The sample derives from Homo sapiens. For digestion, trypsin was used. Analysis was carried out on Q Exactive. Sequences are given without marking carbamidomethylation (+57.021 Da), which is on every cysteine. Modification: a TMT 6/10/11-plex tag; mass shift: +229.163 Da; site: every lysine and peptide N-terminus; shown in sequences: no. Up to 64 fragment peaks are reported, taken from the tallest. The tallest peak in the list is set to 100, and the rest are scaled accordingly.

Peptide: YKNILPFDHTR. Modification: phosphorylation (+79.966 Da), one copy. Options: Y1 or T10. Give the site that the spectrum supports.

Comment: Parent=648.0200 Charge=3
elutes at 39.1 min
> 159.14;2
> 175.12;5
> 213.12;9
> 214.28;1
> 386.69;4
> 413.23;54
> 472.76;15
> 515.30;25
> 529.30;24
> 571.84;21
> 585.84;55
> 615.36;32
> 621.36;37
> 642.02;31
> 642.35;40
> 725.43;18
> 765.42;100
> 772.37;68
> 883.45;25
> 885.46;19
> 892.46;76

The evidence from b5^2 at 585.84, b8^2 at 765.42 and y6 at 772.37 fits Y1 and not T10. With the modification at Y1, the peptide reads Y(ph)KNILPFDHTR.

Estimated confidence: 98%
Ions assigned: 175.12 [y1 +R]; 413.23 [y3 +HT]; 772.37 [y6 +PFD]; 386.69 [y6^2]; 885.46 [y7 +L]; 472.76 [b3^2 +Y(ph)KN]; 529.30 [b4^2 +I]; 585.84 [b5^2 +L]; 765.42 [b8^2 +PFD]; 615.36 [precursor-H3PO4^3]; 642.02 [precursor-H2O^3]; 642.35 [precursor-NH3^3]